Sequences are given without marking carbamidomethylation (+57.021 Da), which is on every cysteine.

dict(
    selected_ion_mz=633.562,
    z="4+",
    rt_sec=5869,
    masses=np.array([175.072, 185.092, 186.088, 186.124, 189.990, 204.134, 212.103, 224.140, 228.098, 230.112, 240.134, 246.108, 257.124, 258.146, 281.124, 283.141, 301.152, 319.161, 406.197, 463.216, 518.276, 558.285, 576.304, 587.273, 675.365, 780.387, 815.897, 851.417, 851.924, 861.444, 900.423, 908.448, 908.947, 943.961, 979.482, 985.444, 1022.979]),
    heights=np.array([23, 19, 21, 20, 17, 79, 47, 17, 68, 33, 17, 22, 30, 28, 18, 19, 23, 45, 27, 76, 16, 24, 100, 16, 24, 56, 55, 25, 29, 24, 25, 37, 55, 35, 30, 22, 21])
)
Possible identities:
1) GLSSAASAANAAIDHVHDWVLGSN[Ammonia-loss]GK [35%]
Peaks accounted for: y2-H2O 186.124 | y2 204.134 | SAA-H2O internal 212.103 | SSA-H2O internal 228.098 | SAA internal 230.112 | b3-H2O 240.134 | SSA internal 246.108 | AAN internal 257.124 | b3 258.146 | y3-H2O 283.141 | y3 301.152 | y6 558.285 | y14 2+ 780.387 | y15 2+ 815.897 | y16 2+ 851.417 | y16 2+ 13C 851.924 | y17 2+ 908.448 | y17 2+ 13C 908.947 | y18 2+ 943.961 | y19 2+ 979.482 | y20 2+ 1022.979

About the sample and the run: The sample was obtained from Cupriavidus metallidurans CH34. Recorded for this sample: medium: Tris-buffered mineral salt medium with sodium gluconate. The enzyme used for digestion was trypsin. The spectra come from Orbitrap Exploris 480, and fragmentation was by HCD.